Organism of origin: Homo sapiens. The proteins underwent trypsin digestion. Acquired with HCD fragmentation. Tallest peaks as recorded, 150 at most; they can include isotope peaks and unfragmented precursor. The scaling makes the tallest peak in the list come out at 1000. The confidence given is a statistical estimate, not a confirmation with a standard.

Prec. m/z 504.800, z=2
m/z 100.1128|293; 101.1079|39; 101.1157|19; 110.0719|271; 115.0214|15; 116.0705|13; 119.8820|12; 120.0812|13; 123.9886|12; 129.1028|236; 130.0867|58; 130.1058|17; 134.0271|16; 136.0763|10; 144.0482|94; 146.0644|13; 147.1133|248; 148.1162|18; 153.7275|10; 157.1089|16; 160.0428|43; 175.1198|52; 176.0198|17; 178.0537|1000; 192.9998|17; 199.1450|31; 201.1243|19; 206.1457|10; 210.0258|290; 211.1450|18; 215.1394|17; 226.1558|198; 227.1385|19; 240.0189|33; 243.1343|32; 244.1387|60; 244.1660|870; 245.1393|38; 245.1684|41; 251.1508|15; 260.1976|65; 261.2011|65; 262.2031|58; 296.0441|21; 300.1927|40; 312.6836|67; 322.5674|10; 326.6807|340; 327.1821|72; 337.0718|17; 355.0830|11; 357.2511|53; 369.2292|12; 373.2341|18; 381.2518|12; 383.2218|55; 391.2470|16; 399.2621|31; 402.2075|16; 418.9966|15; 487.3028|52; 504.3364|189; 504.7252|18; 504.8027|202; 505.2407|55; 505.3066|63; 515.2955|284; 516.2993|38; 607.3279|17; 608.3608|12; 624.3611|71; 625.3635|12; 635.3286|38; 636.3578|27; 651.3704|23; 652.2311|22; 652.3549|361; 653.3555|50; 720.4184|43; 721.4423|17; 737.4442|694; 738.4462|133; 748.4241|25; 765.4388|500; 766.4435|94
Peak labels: 101.1079 = imm. K, 110.0719 = imm. H, 129.1028 = y1-H2O, 130.0867 = y1-NH3, 130.1058 = y1-H2O isotope, 147.1133 = y1, 148.1162 = y1 isotope, 201.1243 = SL internal, 211.1450 = LP internal, 226.1558 = y2-H2O, 227.1385 = y2-NH3, 244.1387 = b2, 244.1660 = y2, 245.1684 = y2 isotope, 251.1508 = LH internal, 326.6807 = b6++, 327.1821 = b6++ isotope, 357.2511 = y3, 383.2218 = b7++, 402.2075 = b4, 487.3028 = a5, 504.8027 = parent++, 505.3066 = parent++ isotope, 515.2955 = b5, 516.2993 = b5 isotope, 624.3611 = a6, 625.3635 = a6 isotope, 635.3286 = b6-NH3, 652.3549 = b6, 653.3555 = b6 isotope, 737.4442 = a7, 738.4462 = a7 isotope, 765.4388 = b7, 766.4435 = b7 isotope
Candidate: RSASLHLPK
Reliability: high, 99%
Other contenders: -
Modified residues: none
Matched intensity: 64%
Bond coverage: 6 of 8
Source protein: Alpha-1-antitrypsin (SERPINA1, P01009)
Protein's organism: Homo sapiens
Neutral mass: 1007.585 Da
Stretches of unproven order: R1-S2, A3-S4